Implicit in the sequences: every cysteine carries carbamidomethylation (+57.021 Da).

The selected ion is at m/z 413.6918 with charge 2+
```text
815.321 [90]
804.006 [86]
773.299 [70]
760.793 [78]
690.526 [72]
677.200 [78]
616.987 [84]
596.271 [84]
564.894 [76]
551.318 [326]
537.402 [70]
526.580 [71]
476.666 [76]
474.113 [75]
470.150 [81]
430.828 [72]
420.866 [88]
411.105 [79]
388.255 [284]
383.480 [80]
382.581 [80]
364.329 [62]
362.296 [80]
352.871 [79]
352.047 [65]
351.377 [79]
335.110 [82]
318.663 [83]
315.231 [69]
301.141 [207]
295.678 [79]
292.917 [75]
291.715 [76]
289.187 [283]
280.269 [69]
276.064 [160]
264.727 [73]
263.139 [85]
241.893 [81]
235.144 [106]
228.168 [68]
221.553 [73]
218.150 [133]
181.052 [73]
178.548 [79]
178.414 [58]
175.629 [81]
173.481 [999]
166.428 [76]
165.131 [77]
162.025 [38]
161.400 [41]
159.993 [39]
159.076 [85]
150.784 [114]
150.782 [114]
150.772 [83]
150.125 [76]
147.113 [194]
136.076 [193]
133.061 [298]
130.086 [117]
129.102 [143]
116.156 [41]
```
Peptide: DCYVAAK
Estimated confidence: 99%
Molecular formula: C35H55N9O12S
Calculated mass: 825.3691 Da
Precursor error: -0.1 ppm
Share of listed intensity explained: 25%
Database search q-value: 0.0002
Neutral mass: 825.369 Da
Order not shown by the fragments: D1-C2
Ion assignments: y1 (147.113) | y2 (218.150) | y3 (289.187) | y4 (388.255) | y5 (551.318) | b2 (276.064) | y1-H2O (129.102) | y1-NH3 (130.086) | Y immonium (136.076)

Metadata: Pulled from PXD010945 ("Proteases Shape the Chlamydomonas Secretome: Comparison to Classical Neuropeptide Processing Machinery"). Sample origin: Chlamydomonas reinhardtii. The sample: material: soluble secretome of mating gametes; extract: SDS-PAGE gel slice, tryptic digest. Digested with trypsin. Instrument: Orbitrap Fusion (fragmentation by HCD).